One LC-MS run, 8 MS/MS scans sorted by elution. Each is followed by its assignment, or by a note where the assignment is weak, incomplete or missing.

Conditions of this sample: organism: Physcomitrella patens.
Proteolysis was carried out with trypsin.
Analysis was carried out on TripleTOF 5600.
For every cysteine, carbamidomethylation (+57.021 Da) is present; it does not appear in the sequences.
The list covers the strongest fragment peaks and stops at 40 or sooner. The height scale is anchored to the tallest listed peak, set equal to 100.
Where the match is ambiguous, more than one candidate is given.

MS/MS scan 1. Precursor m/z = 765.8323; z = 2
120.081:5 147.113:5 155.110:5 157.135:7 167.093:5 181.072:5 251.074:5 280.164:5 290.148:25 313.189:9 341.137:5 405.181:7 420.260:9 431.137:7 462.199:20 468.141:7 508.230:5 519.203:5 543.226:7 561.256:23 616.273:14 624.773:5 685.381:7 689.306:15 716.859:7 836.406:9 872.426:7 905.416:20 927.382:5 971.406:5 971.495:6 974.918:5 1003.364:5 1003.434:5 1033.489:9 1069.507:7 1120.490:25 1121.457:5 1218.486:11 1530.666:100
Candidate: ALQSQS(+79.97)FGAVGDDR
Certainty: near certain
Modified residues: phosphorylation on S6
Calculated mass: 1529.6512 Da
Precursor mass error: -0.7 ppm
Observed mass: 1529.650 Da
Fragment assignments: {"Imm-F": 120.081, "a2": 157.135, "y2": 290.148, "b3": 313.189, "y3": 405.181, "y4": 462.199, "y5": 561.256, "parent-H3PO4 2+": 716.859, "y8": 836.406, "b9-H3PO4": 872.426, "y9-H3PO4": 905.416, "b10-H3PO4": 971.495, "y10-H3PO4": 1033.489, "y11-H3PO4": 1120.490, "y11": 1218.486, "parent": 1530.666}

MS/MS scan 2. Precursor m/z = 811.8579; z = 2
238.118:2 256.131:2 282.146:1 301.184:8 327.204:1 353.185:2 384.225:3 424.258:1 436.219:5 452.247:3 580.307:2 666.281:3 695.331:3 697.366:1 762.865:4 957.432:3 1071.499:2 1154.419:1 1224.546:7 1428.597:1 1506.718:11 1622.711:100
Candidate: PPSAVQDDFPST(+79.97)PGK
Certainty: very likely
Alternative assignments: PPSAVQDDFPS(+79.97)TPGK (long shot)
Modified residues: phosphorylation on T12
Calculated mass: 1621.7025 Da
Precursor mass error: -0.8 ppm
Observed mass: 1621.701 Da
Fragment assignments for the leading candidate: {"b3": 282.146, "y3": 301.184, "b4": 353.185, "y4-H3PO4": 384.225, "b5": 452.247, "b6": 580.307, "y6": 666.281, "b7": 695.331, "parent-H3PO4 2+": 762.865, "b9": 957.432, "y10-NH3": 1154.419, "b12-H3PO4": 1224.546, "y13": 1428.597, "parent": 1622.711}

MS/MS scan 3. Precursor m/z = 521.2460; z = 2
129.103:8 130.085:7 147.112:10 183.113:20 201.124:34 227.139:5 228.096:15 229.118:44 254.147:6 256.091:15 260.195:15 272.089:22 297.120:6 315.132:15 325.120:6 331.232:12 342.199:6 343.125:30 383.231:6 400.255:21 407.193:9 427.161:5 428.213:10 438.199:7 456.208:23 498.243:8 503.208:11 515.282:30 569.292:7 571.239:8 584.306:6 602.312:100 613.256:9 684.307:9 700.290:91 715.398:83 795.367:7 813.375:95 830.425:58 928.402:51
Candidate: IDISDS(+79.97)ALK
Certainty: toss-up
Alternative assignments: LDISDS(+79.97)ALK (toss-up)
Observed mass: 1040.477 Da
Fragment assignments for the leading candidate: {"y1-H2O": 129.103, "y1-NH3": 130.085, "y1": 147.112, "a2": 201.124, "b2": 229.118, "y2": 260.195, "y3": 331.232, "b3": 342.199, "y4-H3PO4": 400.255, "y7 2+": 407.193, "y5-H3PO4": 515.282, "y6-H3PO4": 602.312, "y5": 613.256, "b7-H3PO4": 684.307, "y6": 700.290, "y7-H3PO4": 715.398, "y7-H2O": 795.367, "y7": 813.375, "y8-H3PO4": 830.425, "y8": 928.402}

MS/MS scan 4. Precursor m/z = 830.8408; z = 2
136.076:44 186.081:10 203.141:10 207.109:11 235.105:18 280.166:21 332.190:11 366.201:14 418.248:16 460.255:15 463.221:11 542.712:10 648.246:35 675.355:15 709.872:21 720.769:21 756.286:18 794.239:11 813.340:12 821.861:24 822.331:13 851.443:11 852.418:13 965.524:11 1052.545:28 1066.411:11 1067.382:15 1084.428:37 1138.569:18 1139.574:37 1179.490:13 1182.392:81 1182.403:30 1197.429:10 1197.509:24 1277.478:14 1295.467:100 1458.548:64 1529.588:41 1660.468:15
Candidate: SDSAS(+79.97)HETTADLYAL
Certainty: toss-up
Alternative assignments: SDS(+79.97)ASHETTADLYAL (long shot); S(+79.97)DSASHETTADLYAL (long shot)
Observed mass: 1659.667 Da
Fragment assignments for the leading candidate: {"Imm-Y": 136.076, "y2": 203.141, "y3": 366.201, "internal-ADLY": 463.221, "b11-H3PO4 2+": 542.712, "b12 2+": 648.246, "b13-H2O 2+": 720.769, "b14-H2O 2+": 756.286, "b7": 794.239, "parent-NH3 2+": 822.331, "b10": 1067.382, "b11-H3PO4": 1084.428, "b11": 1182.392, "b12-H3PO4": 1197.509, "b12-H2O": 1277.478, "b12": 1295.467, "b13": 1458.548, "b14": 1529.588}

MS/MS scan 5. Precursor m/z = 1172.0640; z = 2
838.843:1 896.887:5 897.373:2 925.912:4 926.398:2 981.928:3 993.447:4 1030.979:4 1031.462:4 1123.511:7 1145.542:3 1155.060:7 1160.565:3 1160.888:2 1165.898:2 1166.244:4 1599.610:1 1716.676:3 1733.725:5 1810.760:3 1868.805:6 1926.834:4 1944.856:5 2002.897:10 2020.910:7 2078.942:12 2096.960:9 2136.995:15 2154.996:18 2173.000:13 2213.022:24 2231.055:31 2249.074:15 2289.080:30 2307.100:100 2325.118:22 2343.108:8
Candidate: no reliable match
Observed mass: 2342.113 Da

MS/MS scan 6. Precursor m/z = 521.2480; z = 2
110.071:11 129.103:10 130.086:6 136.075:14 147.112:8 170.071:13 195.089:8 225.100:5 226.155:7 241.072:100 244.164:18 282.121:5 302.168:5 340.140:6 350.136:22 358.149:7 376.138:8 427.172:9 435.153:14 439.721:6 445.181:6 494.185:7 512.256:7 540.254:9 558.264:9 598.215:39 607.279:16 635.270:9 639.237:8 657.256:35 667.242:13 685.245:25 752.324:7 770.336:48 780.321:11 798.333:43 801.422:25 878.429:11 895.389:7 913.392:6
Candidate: unassigned
Observed mass: 1040.481 Da

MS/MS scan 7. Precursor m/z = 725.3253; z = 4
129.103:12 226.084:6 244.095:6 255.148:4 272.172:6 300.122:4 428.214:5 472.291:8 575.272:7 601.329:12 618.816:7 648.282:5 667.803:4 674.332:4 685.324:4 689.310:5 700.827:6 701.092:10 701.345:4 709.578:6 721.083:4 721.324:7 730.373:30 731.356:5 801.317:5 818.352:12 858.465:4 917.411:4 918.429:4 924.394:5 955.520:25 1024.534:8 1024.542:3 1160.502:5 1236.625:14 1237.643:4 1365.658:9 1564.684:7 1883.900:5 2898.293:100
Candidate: GENSLSTTALSGSEEFS(+79.97)PPEIKS(+79.97)KDK
Certainty: long shot
Alternative assignments: MRTADGGEPAGASSPAGRVDGGLQMGS(+79.97)ER via the M+1 peak (long shot)
Observed mass: 2897.272 Da
Fragment assignments for the leading candidate: {"y1-H2O": 129.103, "y5": 685.324, "b7": 689.310, "parent-H3PO4 4+": 700.827, "y12": 1564.684}

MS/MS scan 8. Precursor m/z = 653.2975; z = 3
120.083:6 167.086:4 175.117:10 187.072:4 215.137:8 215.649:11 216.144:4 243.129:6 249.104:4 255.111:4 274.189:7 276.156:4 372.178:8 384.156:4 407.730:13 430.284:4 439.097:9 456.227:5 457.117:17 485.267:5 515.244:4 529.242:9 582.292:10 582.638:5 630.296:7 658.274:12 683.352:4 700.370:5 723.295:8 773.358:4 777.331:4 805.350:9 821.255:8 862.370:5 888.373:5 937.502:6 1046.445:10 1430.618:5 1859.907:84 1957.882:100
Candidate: DAARDEFTAS(+79.97)PTADVRR
Certainty: likely
Alternative assignments: DAARDEFT(+79.97)ASPTADVRR (long shot)
Observed mass: 1956.871 Da
Fragment assignments for the leading candidate: {"Imm-F": 120.083, "y1": 175.117, "b2": 187.072, "y3 2+": 215.649, "y7 2+": 407.730, "y3": 430.284, "b5": 529.242, "b6": 658.274, "y6-NH3": 700.370, "b7": 805.350, "b8-H2O": 888.373, "b10-H3PO4": 1046.445, "b14-H3PO4": 1430.618, "parent": 1957.882}